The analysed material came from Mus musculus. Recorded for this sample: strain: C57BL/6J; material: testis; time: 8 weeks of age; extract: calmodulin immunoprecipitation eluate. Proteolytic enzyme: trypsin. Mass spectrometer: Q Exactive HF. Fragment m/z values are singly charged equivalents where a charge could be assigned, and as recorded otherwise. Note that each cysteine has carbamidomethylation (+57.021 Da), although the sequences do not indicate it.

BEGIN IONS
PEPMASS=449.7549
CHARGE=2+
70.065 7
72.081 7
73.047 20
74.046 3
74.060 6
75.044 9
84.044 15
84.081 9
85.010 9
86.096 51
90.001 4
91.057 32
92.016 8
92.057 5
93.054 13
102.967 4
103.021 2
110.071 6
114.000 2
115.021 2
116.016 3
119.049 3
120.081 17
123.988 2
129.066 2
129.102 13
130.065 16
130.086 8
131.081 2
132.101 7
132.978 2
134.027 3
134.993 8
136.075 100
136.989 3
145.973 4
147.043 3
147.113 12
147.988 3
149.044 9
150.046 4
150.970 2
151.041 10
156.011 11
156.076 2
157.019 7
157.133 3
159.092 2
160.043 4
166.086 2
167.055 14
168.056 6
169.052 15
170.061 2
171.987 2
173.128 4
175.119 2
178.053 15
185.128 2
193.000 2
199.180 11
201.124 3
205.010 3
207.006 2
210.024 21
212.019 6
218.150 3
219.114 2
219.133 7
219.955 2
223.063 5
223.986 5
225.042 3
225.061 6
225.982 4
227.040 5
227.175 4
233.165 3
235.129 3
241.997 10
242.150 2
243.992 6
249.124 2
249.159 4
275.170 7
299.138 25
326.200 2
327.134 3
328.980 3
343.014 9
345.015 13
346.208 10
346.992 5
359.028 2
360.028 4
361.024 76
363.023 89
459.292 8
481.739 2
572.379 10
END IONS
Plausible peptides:
#1 YYLLAGAK 90%
Modifications: none; Calculated monoisotopic mass: 897.4960 Da; Precursor mass error: -0.8 ppm; Share of listed intensity explained: 28%; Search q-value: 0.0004; From protein: Myosin-11 (Myh11, O08638); Protein positions: 285-292; Precursor neutral mass: 897.495 Da
Marked peaks:
84.081  immonium K-NH3
86.096  immonium L/I
129.102  y1-H2O
130.086  y1-NH3
136.075  immonium Y
147.113  y1
201.124  y2-NH3
218.150  y2
242.150  internal LAG
275.170  y3
299.138  a2
327.134  b2
346.208  y4
459.292  y5
572.379  y6